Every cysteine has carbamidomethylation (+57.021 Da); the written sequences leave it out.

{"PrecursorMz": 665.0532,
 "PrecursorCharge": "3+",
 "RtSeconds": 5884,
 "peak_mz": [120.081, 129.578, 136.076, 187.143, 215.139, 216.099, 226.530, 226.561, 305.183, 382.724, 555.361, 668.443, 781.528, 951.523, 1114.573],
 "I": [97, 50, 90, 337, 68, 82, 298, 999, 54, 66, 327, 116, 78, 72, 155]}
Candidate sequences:
1. AAIGQATATLANELLPLGIR (low)
Assigned peaks: y5 at 555.361 | y6 at 668.443 | y7 at 781.528 | b11-18 at 951.523

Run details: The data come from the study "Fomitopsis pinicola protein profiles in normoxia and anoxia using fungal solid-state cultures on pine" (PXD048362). The sample material stems from Fomitopsis pinicola. The peptides result from digestion with trypsin. Acquired on Orbitrap Exploris 480.